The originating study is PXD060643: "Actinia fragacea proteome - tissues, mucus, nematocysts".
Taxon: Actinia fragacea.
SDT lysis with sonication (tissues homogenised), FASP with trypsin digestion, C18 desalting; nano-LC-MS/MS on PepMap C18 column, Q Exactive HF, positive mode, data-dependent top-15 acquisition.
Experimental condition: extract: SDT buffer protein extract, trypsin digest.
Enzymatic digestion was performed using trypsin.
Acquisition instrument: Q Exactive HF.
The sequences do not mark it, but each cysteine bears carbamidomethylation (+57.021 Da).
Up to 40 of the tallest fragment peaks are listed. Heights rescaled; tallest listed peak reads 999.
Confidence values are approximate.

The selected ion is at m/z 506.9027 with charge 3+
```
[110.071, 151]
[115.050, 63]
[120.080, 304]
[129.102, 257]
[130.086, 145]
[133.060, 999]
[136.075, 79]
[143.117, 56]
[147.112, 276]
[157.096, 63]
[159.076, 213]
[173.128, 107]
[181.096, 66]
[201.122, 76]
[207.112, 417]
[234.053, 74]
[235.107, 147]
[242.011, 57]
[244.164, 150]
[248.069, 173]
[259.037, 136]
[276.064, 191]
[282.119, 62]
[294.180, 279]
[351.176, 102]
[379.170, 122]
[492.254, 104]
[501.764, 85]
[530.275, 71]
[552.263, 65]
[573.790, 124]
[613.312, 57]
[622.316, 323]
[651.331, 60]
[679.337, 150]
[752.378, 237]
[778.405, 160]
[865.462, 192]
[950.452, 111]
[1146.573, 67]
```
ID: DCPSGHLTVEEFK (confidence 99%)
Modified residues: only the fixed ones
Molecular formula: C65H99N17O23S
Monoisotopic mass: 1517.6820 Da
Precursor error: +2.8 ppm
Backbone bonds with an ion: 10 of 12
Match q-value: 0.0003
Measured neutral mass: 1517.686 Da
Peak labels: 622.316 is y11++ | 120.080 is imm. F | 294.180 is y2 | 147.112 is y1 | 129.102 is y1-H2O | 752.378 is y6 | 865.462 is y7 | 276.064 is b2 | 248.069 is a2 | 110.071 is imm. H | 130.086 is y1-NH3 | 573.790 is y10++ | 379.170 is PSGH internal | 173.128 is TV-CO internal | 492.254 is PSGHL internal | 501.764 is y8++ | 201.122 is TV internal | 530.275 is y9++ | 1146.573 is y10 | 552.263 is y4 | 282.119 is SGH internal | 651.331 is y5 | 613.312 is y11-H2O++